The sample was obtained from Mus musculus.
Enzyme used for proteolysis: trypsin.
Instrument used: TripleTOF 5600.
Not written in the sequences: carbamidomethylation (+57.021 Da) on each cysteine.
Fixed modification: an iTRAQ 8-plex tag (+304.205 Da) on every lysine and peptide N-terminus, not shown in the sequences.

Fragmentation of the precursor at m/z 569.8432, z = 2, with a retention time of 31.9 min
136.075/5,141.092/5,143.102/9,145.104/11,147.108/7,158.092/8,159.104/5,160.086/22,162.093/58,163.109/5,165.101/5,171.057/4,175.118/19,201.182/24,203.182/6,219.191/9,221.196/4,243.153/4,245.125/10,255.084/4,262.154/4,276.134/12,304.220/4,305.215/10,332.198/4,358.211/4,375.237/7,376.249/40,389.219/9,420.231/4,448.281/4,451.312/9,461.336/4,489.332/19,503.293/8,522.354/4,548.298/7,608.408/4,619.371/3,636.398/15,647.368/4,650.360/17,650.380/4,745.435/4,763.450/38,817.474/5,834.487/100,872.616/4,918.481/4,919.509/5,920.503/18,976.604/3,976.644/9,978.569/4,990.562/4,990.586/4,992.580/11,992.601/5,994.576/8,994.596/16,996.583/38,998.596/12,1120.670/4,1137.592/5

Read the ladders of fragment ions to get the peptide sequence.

From precursor m/z 569.8432 and charge 2+, the neutral mass comes to 1137.672 Da.

y series, C-terminal end first, starting from the mass of water plus a proton (19.018):
y1 175.118: +156.100 = R
y2 262.154: +87.036 = S
y3 375.237: +113.083 = L/I
y4 503.293: +128.056 = Q
y5 650.360: +147.067 = F
y6 763.450: +113.090 = L/I
Remainder from the last y ion to MH+: 375.23 = A with the terminal +304.21

The b series is read from the N-terminus and starts from a proton (1.007):
b1 376.249: +375.242 = A with the terminal +304.21
b2 489.332: +113.083 = L/I
b3 636.398: +147.066 = F

This spectrum was matched to ALFQLSR, which has a computed mass of 1137.681 Da. These steps cannot tell L from I.

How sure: 0.99
Matched peaks:
ion	m/z
y1	175.12
y2	262.15
y3	375.24
y4	503.29
y5	650.36
y6	763.45
b1	376.25
b2	489.33
b3	636.40
y1-NH3	158.09
y2-NH3	245.13
y3-NH3	358.21
y6-H2O	745.44
a2	461.34
a3	608.41
LFQ internal	389.22